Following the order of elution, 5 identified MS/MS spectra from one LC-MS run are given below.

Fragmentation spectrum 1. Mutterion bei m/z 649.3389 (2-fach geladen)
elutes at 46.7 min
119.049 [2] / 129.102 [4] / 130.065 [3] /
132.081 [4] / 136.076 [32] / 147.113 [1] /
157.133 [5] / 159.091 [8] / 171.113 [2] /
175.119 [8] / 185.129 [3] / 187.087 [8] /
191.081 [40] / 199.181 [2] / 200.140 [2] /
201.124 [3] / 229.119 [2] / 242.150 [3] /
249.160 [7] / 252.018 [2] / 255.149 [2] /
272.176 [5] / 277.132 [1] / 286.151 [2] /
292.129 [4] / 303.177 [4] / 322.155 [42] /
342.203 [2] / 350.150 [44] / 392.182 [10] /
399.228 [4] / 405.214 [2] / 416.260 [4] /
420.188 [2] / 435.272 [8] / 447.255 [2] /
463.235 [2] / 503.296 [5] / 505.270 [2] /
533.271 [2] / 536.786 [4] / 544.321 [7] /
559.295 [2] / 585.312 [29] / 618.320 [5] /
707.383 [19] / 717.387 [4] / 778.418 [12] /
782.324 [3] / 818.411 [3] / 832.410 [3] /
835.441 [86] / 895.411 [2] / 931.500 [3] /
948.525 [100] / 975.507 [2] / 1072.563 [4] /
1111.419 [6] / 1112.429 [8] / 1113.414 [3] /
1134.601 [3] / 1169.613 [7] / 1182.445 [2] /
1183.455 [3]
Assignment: YWLGAYQLQR
ID confidence: 0.99
Modified residues: none
Matched intensity: 65%
Protein's organism: Homo sapiens
Fragment assignments: 175.12 y1, 303.18 y2, 416.26 y3, 544.32 y4, 707.38 y5, 778.42 y6, 835.44 y7, 948.53 y8, 1134.60 y9, 350.15 b2, 463.24 b3, 286.15 y2-NH3, 818.41 y7-NH3, 931.50 y8-NH3, 559.30 y9-NH3 2+, 322.16 a2, 171.11 int. LG, 242.15 int. QL, 292.13 int. YQ, 405.21 int. YQL, 420.19 int. GAYQ, 533.27 int. YQLQ, 136.08 imm. Y, 159.09 imm. W

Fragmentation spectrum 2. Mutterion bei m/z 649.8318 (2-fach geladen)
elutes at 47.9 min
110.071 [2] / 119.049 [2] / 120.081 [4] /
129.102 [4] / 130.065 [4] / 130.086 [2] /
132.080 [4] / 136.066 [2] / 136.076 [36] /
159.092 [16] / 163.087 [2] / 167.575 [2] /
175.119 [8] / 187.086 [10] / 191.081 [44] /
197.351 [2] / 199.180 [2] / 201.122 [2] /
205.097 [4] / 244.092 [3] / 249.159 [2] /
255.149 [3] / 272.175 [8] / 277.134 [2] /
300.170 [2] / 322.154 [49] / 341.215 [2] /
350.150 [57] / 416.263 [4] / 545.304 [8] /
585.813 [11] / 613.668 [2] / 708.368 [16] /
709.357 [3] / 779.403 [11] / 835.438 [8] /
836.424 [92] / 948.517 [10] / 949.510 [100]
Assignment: YWLGAYQ[+0.9840]LQR
ID confidence: 0.95
Modified residues: deamidation on Q7
Matched intensity: 75%
Protein's organism: Homo sapiens
Fragment assignments: 175.12 y1, 416.26 y3, 545.30 y4, 708.37 y5, 779.40 y6, 836.42 y7, 949.51 y8, 350.15 b2, 322.15 a2, 272.18 int. WL-CO, 300.17 int. WL, 136.08 imm. Y, 159.09 imm. W

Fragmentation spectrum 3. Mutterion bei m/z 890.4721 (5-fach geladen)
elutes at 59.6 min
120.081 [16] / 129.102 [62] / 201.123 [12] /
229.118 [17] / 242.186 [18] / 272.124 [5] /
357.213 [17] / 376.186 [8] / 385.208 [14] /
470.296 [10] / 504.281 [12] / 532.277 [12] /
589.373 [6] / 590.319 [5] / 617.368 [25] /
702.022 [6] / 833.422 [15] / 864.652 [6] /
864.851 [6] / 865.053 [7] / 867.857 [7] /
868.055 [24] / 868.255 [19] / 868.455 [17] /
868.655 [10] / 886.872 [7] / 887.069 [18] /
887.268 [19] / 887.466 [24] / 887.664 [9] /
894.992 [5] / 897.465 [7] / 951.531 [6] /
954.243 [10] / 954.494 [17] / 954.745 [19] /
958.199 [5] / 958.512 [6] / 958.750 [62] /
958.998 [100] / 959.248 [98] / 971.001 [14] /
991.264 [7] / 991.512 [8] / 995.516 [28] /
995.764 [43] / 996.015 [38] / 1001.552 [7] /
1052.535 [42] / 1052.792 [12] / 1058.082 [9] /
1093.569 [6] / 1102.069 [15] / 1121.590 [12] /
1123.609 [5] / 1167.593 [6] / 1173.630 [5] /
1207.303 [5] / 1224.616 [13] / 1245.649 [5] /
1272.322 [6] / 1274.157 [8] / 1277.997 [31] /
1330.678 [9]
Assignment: IKDLFPDGSISSSTKLVLVNMVYFKGQWDREFKKENTK
ID confidence: 0.90
Modified residues: none
Matched intensity: 49%
Protein's organism: Homo sapiens
Fragment assignments: 590.32 y9 2+, 833.42 y13 2+, 897.47 y14 2+, 971.00 y15 2+, 1052.54 y16 2+, 702.02 y16 3+, 1102.07 y17 2+, 1167.59 y18 2+, 1224.62 y19 2+, 1274.16 y20 2+, 1330.68 y21 2+, 887.47 y21 3+, 1121.59 y28 3+, 1207.30 y31 3+, 1245.65 y32 3+, 1278.00 y33 3+, 867.86 y37 5+, 242.19 b2, 357.21 b3, 470.30 b4, 617.37 b5, 1173.63 b11, 894.99 b17 2+, 951.53 b18 2+, 1058.08 b20 2+, 1123.61 b21 2+, 129.10 y1-H2O, 1093.57 y17-NH3 2+, 868.46 b8-H2O, 589.37 a5, 886.87 p-H2O 5+, 887.07 p-NH3 5+, 376.19 int. DLF, 504.28 int. KDLF, 120.08 imm. F, 868.06 y37 5+ iso1, 868.26 y37 5+ iso2, 887.27 p-NH3 5+ iso1

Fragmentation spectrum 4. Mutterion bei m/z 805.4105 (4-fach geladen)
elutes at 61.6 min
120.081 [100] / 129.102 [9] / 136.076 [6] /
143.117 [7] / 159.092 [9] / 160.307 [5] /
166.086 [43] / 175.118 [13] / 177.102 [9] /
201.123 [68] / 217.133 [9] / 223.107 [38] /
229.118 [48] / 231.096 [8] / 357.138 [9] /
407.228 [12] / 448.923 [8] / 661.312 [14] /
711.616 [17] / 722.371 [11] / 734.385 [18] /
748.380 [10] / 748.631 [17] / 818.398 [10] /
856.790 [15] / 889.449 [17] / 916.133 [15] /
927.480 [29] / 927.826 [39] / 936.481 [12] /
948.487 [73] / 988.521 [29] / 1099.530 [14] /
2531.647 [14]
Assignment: DLFPDGSISSSTKLVLVNM[+15.9949]VYFKGQWDR
ID confidence: 0.90
Modified residues: oxidation on M19
Matched intensity: 56%
Protein's organism: Homo sapiens
Fragment assignments: 175.12 y1, 661.31 y5, 936.48 y7, 1099.53 y8, 916.13 y24 3+, 948.49 y25 3+, 711.62 y25 4+, 748.38 y26 4+, 229.12 b2, 201.12 a2, 357.14 int. PDGS, 120.08 imm. F, 136.08 imm. Y, 159.09 imm. W, 748.63 y26 4+ iso1

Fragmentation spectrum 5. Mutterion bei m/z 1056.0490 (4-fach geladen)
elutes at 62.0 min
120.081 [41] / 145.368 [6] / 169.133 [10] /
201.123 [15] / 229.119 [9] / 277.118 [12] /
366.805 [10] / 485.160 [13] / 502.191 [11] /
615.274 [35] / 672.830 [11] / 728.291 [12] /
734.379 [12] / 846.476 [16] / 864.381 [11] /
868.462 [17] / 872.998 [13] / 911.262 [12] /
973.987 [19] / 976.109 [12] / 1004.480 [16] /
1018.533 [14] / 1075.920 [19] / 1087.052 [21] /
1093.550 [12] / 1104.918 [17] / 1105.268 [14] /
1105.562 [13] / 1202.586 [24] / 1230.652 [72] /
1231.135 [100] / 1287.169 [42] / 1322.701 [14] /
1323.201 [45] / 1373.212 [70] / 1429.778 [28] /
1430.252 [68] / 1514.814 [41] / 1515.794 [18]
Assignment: TNDGNIFFSPVGILTAIGMVLLGTRGATASQLEEVFHSEK picked at isotope +1
ID confidence: 0.90
Modified residues: none
Matched intensity: 52%
Protein's organism: Homo sapiens
Fragment assignments: 1004.48 y8, 973.99 y18 2+, 1087.05 y20 2+, 1230.65 y23 2+, 1287.17 y24 2+, 1322.70 y25 2+, 1373.21 y26 2+, 1429.78 y27 2+, 1514.81 y29 2+, 502.19 b5, 615.27 b6, 1323.20 b26 2+, 485.16 b5-NH3, 201.12 int. EV-CO, 229.12 int. EV, 120.08 imm. F

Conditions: The origin of the sample is Homo sapiens. Proteins were digested with trypsin. Fragment ions were generated by HCD.